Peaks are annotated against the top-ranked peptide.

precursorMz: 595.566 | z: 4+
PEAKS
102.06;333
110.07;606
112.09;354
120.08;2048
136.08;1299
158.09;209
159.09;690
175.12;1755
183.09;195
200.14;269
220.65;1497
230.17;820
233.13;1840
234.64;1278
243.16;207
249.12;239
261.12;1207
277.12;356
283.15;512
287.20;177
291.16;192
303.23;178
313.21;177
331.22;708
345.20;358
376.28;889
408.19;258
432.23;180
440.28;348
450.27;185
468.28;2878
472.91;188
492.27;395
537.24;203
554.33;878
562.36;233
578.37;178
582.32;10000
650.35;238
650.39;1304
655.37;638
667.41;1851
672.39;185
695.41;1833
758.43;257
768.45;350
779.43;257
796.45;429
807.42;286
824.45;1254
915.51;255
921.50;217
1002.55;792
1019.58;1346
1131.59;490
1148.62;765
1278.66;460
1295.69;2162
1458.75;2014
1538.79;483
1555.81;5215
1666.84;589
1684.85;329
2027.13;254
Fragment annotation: 175.12 y1; 672.39 y5; 1019.58 y8; 1148.62 y9; 1295.69 y10; 1458.75 y11; 1555.81 y12; 1684.85 y13; 331.22 b1; 468.28 b2; 234.64 b2^2+; 582.32 b3; 695.41 b4; 824.45 b5; 921.50 b6; 158.09 y1-NH3; 313.21 y2-H2O; 655.37 y5-NH3; 768.45 y6-NH3; 915.51 y7-NH3; 1002.55 y8-NH3; 1131.59 y9-NH3; 1278.66 y10-NH3; 1538.79 y12-NH3; 1666.84 y13-H2O; 450.27 b2-H2O; 807.42 b5-NH3; 303.23 a1; 440.28 a2; 554.33 a3; 667.41 a4; 796.45 a5; 233.13 PY-CO internal; 249.12 FE-CO internal; 261.12 PY internal; 277.12 FE internal; 408.19 PYF internal; 537.24 EPYF internal; 102.06 imm. E; 110.07 imm. H; 112.09 imm. R-NH3; 120.08 imm. F; 136.08 imm. Y; 230.17 cleaved tag
Best match: (+229.16)-THNLEPYFESFINNLRR - firm, 98%
Modifications: a TMT 6/10/11-plex tag on the N-terminus
Molecular formula: C105[13C]4H164N29[15N]O30
Explained intensity: 86%
Cleavages seen: 11 of 16
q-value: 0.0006
Protein match: Keratin, type II cytoskeletal 1 (KRT1, P04264)
Position in protein: 224-240
Organism: Homo sapiens
Observed mass: 2378.235 Da
Residues whose order the peaks leave open: S10-I12, N13-R16

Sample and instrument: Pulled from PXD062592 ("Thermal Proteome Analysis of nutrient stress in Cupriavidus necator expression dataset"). organism=Cupriavidus necator H16. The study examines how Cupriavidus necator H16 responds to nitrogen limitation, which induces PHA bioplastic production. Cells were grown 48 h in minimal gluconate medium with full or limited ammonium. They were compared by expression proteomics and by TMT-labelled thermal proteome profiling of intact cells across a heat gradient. Conditions of this sample: strain: H16; material: cells. For digestion, trypsin was used. The measurements were made on Q Exactive. Peaks come from MaxQuant's processed lists, in which most multiply charged fragments are given as 1+.